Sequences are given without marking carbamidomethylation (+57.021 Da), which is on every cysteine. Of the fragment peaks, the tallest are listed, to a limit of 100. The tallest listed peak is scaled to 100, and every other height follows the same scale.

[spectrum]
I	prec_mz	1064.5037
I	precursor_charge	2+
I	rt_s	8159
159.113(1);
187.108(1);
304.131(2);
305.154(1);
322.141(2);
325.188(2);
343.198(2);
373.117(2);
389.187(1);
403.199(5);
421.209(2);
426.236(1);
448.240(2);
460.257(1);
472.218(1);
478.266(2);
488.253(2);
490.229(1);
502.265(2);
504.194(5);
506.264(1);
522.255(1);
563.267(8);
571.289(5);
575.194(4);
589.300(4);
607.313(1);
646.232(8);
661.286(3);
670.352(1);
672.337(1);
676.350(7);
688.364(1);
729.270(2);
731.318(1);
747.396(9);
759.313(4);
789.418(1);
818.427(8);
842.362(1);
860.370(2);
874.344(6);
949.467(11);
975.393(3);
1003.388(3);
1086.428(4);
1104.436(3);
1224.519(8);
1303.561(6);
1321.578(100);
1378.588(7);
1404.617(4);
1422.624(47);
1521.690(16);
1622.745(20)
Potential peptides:
1) SVVGYTVTPCDMAAIDETAK (prob. 0.99)
PTMs: only the fixed ones; Chemical formula: C90H146N22O33S2; Monoisotopic mass: 2126.9864 Da; Intensity explained: 82%; Cleavages seen: 13 of 19; From protein: GAP45 (BN1205_064420, A0A0F7V9A2); Protein positions: 192-211; Protein's organism: Toxoplasma gondii; Observed mass: 2126.993 Da
Ion assignments: 159.113: a2; 187.108: b2; 304.131: internal-GYT-H2O; 322.141: internal-GYT; 325.188: b4-H2O; 343.198: b4; 373.117: internal-PCD; 421.209: internal-VGYT; 448.240: y4; 478.266: a5; 488.253: b5-H2O; 506.264: b5; 563.267: y5; 575.194: internal-PCDMA; 589.300: b6-H2O; 607.313: b6; 646.232: internal-PCDMAA; 661.286: y12++; 676.350: y6; 688.364: b7-H2O; 747.396: y7; 789.418: b8-H2O; 818.427: y8; 949.467: y9; 1224.519: y11; 1303.561: y12-H2O; 1321.578: y12; 1404.617: y13-H2O; 1422.624: y13; 1521.690: y14; 1622.745: y15

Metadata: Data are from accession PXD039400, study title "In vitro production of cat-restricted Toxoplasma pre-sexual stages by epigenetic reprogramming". The study covers Homo sapiens and Toxoplasma gondii RH. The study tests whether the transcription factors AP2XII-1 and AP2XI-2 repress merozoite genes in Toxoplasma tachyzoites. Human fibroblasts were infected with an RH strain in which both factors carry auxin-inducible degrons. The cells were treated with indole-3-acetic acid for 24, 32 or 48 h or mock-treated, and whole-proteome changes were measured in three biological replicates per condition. Conditions of this sample: strain: RH AP2XII-1 mAID / AP2XI-2 mAID; material: infected human foreskin fibroblast cells; genotype: AP2XII-1 and AP2XI-2 conditional double knockdown (auxin-inducible degron); treatment: indole-3-acetic acid (AP2 depletion); time: 48 h; medium: DMEM with 10% fetal bovine serum. The digest was prepared with trypsin. The mass spectrometer used for acquisition was Q Exactive HF.